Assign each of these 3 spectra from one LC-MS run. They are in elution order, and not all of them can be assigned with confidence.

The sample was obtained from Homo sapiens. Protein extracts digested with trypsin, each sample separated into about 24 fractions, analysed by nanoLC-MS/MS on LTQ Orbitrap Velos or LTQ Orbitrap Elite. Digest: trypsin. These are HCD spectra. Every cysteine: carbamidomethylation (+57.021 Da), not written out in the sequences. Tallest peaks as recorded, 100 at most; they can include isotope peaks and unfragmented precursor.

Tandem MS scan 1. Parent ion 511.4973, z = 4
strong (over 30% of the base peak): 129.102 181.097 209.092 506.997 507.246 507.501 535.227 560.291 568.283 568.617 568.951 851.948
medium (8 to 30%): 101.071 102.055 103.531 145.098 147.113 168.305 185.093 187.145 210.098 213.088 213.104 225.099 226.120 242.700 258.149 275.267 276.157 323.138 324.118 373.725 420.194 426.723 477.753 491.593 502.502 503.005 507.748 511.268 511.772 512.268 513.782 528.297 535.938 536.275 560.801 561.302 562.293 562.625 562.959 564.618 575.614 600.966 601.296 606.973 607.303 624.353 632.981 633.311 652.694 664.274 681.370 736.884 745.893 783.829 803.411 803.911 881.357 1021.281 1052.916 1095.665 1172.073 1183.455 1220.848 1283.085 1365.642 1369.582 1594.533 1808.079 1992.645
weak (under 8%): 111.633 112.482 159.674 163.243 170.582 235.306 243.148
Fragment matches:
y1: 147.113
y2: 276.157
y6++: 373.725
y9++: 560.291
y11++: 681.370
y12++: 745.893
y13++: 803.411
y13+++: 535.938
y14+++: 568.283
b2: 226.120
y1-H2O: 129.102
y2-H2O: 258.149
y9-CH4SO++: 528.297
y12-H2O++: 736.884
b2-NH3: 209.092
b3-H2O: 323.138
b3-NH3: 324.118
b4-H2O: 420.194
b5-H2O: 535.227
b6-H2O: 664.274
a1: 101.071
parent-H2O++++: 506.997
parent-NH3++++: 507.246
internal-PD-CO: 185.093
internal-PD: 213.088
internal-NK: 243.148
imm E: 102.055
parent-NH3++++ iso1: 507.501
parent-NH3++++ iso2: 507.748
y13+++ iso1: 536.275
y14+++ iso1: 568.617
y14+++ iso2: 568.951
y13++ iso1: 803.911
Sequence: QPDPDENKPM(ox)EDKVKEK
P(correct): 99%

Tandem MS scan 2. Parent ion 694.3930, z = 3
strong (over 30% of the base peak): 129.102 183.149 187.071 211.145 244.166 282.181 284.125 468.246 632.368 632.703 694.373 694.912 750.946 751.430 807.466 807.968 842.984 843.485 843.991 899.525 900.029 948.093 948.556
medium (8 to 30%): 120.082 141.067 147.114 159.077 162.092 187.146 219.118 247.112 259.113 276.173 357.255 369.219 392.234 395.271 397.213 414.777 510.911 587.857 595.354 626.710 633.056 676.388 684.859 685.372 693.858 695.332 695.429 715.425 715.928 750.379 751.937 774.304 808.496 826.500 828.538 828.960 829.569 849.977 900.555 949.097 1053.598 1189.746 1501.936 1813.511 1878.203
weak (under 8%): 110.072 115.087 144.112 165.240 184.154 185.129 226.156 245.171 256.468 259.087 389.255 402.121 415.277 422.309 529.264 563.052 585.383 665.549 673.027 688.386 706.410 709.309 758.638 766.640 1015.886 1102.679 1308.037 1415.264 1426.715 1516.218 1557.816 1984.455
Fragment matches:
y1: 147.114
y2: 244.166
y3: 357.255
y7: 828.538
y7++: 414.777
y15++: 807.466
y16++: 842.984
y17++: 899.525
b2: 187.071
b3: 284.125
b4: 397.213
b5: 468.246
y1-H2O: 129.102
y2-H2O: 226.156
y13-H2O++: 706.410
a2: 159.077
parent-H2O+++: 688.386
internal-PLA: 282.181
internal-FKL: 389.255
imm F: 120.082
y2 iso1: 245.171
y7++ iso1: 415.277
y15++ iso1: 807.968
y16++ iso1: 843.485
y16++ iso2: 843.991
y17++ iso1: 900.029
Sequence: ADPLALAAEKDGTPVFKLPK
P(correct): 90%

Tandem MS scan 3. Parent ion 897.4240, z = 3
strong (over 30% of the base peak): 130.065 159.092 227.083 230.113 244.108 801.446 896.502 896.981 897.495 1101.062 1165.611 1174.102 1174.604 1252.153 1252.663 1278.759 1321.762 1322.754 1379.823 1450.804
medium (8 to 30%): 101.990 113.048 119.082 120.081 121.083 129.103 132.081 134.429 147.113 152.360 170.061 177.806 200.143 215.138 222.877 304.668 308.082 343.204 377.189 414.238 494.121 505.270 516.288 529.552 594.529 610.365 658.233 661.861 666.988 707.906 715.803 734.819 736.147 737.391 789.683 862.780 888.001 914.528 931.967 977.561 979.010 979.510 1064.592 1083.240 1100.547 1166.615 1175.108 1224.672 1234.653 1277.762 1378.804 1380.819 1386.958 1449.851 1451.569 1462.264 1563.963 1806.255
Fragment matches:
y1: 147.113
b2: 244.108
y1-H2O: 129.103
imm F: 120.081
imm W: 159.092
Sequence: WGVFDEYNNDKPFYIN(deam)GQNQIK
P(correct): 25%
Close rivals: WGVFDEYNN(deam)DKPFYINGQNQIK (prob. 5%); WGVFDEYN(deam)NDKPFYINGQNQIK (prob. 5%); WGVFDEYNNDKPFYINGQN(deam)QIK (prob. 5%)
These differ only in where the modification sits.